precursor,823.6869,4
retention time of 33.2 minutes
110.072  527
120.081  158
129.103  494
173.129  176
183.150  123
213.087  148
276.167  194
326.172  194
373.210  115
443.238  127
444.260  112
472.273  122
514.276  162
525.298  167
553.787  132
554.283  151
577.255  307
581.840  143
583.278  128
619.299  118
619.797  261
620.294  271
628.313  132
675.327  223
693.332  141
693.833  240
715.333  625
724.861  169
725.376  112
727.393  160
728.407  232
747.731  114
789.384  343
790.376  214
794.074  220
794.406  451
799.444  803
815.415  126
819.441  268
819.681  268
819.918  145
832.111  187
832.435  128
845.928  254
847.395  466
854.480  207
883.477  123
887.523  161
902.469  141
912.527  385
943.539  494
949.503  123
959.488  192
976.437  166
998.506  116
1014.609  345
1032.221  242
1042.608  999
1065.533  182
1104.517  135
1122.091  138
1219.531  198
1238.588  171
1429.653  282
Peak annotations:
y(4): 443.238
y(5) +A: 514.276
y(7) +TL: 728.407
y(8) +A: 799.444
y(9) +I: 912.527
y(10)++ +H: 525.298
y(11)++ +L: 581.840
b(6): 628.313
b(8) +II: 854.480
b(10)++ +HD: 553.787
b(12)++ +QD: 675.327
b(13)++ +V: 724.861
b(14)++ +E: 789.384
b(15)++ +I: 845.928
b(16)++ +L: 902.469
b(17)++ +N: 959.488
b(19)++ +PD: 1065.533
b(21)+++ +LH: 794.074
precursor-NH3++++: 819.441
internal PDL: 326.172
Imm-H: 110.072
b(21)+++ M+1: 794.406
Best match: EVRAGDIIHDQDVEILNPDLHIATLAPNGR
Conf.: 99%
Runners-up: none
Modified residues: none; Molecular formula: C142H231N43O47; Precursor error: +5.4 ppm; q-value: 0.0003; Protein: DNA-directed RNA polymerase subunit alpha (rpoA, A0A1M6GAI9); Location: 106-135; Peptide ends: one end was not made by the enzyme; Residues whose order the peaks leave open: E1-D6, H9-D10, Q11-D12, P18-D19, T24-L25, P27-R30

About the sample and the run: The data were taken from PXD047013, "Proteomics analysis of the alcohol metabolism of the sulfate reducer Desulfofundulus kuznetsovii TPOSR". The sample comes from Desulfofundulus sp. TPOSR. The sample: strain: TPOSR (DSM 110707); genome: GCF_011393055.1; material: cells; treatment: lactate (20 mM) as electron donor; time: mid-exponential phase. Digested with trypsin. Tandem mass spectra were obtained on Orbitrap Exploris 480 by means of HCD fragmentation.